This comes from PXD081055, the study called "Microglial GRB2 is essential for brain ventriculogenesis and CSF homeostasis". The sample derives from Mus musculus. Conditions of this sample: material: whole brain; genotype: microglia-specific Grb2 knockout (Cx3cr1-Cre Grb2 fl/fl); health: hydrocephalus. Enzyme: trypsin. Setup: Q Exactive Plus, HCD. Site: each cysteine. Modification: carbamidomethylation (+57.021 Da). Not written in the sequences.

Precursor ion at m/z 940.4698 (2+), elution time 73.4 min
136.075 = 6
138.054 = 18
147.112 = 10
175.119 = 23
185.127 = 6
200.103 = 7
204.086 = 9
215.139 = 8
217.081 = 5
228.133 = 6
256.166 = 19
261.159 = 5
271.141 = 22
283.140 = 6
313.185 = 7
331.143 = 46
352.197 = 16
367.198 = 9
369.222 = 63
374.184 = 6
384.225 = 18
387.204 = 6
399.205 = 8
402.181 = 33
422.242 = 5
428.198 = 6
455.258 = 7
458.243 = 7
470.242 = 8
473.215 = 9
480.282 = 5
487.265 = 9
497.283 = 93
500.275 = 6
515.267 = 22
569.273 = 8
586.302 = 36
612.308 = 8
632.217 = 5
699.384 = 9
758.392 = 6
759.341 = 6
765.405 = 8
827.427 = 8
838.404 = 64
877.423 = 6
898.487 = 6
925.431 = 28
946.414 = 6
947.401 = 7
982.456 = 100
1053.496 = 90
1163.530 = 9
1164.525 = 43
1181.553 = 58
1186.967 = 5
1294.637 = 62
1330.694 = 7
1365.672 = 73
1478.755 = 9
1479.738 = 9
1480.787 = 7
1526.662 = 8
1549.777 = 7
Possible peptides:
1) MAQALALQAGSPEDGAPPR, firm
PTMs: none
Chemical formula: C79H130N24O27S
Theoretical neutral mass: 1878.9258 Da
Precursor mass error: -0.4 ppm
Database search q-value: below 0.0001
Organism: Mus musculus
Order taken from the database: M1-Q3, P12-E13, G15-A16
Matched peaks: y1 = 175.12 | y3 = 369.22 | y5 = 497.28 | y6 = 612.31 | y8 = 838.40 | y9 = 925.43 | y10 = 982.46 | y11 = 1053.50 | y12 = 1181.55 | y13 = 1294.64 | y14 = 1365.67 | y15 = 1478.76 | b3 = 331.14 | b4 = 402.18 | b5 = 515.27 | b6 = 586.30 | b7 = 699.38 | b9 = 898.49 | y3-NH3 = 352.20 | y12-H2O = 1163.53 | y12-NH3 = 1164.53 | b6-NH3 = 569.27 | a4 = 374.18 | AL internal = 185.13 | AQ internal = 200.10 | ALA internal = 256.17 | AQA internal = 271.14 | QAL internal = 313.19 | AQAL internal = 384.23